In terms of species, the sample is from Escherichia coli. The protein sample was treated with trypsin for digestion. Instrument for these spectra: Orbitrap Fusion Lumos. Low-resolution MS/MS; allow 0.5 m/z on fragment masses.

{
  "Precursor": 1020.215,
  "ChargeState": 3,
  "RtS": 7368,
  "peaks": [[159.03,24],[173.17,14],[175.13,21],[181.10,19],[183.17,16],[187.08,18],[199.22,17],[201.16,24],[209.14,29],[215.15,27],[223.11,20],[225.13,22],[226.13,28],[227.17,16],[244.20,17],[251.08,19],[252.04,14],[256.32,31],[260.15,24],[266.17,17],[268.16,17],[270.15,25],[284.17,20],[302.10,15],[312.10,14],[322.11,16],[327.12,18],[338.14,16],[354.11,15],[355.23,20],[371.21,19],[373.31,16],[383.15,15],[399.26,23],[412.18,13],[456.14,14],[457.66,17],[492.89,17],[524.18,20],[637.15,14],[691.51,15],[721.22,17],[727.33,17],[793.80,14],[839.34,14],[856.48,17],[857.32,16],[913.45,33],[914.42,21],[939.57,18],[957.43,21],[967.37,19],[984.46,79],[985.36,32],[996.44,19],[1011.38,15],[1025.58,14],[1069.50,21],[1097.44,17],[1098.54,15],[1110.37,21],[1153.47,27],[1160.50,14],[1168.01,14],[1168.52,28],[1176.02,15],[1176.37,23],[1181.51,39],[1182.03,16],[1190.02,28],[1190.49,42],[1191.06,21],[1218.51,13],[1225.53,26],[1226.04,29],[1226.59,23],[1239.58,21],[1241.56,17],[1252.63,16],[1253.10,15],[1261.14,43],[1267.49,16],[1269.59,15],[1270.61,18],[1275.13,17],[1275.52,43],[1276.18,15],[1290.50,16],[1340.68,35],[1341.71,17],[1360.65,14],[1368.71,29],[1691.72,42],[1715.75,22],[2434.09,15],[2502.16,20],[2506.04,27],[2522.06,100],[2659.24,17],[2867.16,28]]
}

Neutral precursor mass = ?
Subtract 1.00728 from the m/z and multiply the result by 3: 3057.623 Da.

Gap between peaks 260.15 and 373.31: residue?
With a residue mass of 113.08, leucine or isoleucine (L/I) matches the gap of 113.16.

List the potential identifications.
{"RIEAVTGEGAIATVHADSDRLSEVAHLLK": "confident"}

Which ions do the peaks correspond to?
984.46 b10; 1275.52 b25++; 1691.72 b17; 1190.49 b23++; 1181.51 b23-H2O++ or b23-NH3++; 1340.68 a14; 913.45 b9; 985.36 b10 M+1; 1368.71 b14; 1168.52 b12; 270.15 b2; 260.15 y2; 399.26 b3; 914.42 b9 M+1; 1239.58 b24++; 355.23 y3-H2O; 967.37 b10-NH3; 371.21 a3; 187.08 y3++; 856.48 b8; 457.66 b9++; 727.33 b7; 1097.44 b11; 492.89 b10++; 1252.63 b13-NH3; 373.31 y3; 1269.59 b13; 839.34 b8-NH3; 1025.58 b20++; 793.80 b23+++